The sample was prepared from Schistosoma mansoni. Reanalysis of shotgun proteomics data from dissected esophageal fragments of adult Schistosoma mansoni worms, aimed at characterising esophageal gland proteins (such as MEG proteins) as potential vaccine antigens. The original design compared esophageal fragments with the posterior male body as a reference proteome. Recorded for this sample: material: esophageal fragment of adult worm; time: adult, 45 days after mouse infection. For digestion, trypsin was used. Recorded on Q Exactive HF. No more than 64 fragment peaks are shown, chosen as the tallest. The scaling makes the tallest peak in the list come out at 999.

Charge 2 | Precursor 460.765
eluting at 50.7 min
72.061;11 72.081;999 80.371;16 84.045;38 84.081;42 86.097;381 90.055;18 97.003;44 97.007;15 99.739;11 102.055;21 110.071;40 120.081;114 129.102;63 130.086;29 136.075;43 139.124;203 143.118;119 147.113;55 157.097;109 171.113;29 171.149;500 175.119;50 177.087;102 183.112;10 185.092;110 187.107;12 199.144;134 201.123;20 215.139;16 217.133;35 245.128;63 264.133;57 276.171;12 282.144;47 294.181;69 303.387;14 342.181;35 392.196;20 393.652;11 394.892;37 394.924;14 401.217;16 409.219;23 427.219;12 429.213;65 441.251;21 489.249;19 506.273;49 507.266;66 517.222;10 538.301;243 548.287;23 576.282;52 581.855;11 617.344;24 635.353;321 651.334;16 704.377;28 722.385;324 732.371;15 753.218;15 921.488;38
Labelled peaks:
y1 +K: 147.113
y2 +F: 294.181
y3 +F: 441.251
y4 +P: 538.301
y5 +P: 635.353
y6 +S: 722.385
b2 +VV: 199.144
y1-H2O: 129.102
y1-NH3: 130.086
y2-H2O: 276.171
y6-H2O: 704.377
a2: 171.149
internal-SP-CO: 157.097
internal-SP: 185.092
internal-VS: 187.107
internal-PF-CO: 217.133
internal-PF: 245.128
internal-SPP-H2O: 264.133
internal-SPP: 282.144
internal-PPF: 342.181
internal-PFF: 392.196
internal-SPPF: 429.213
internal-PPFF: 489.249
imm(V): 72.081
imm(K-NH3): 84.081
imm(F): 120.081
Proposed sequence: VVSPPFFK (99%)
Mods: none; Chemical formula: C47H69N9O10; Calculated monoisotopic mass: 919.5167 Da; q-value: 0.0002; Precursor neutral mass: 919.515 Da; Order not fixed by the main ion series: none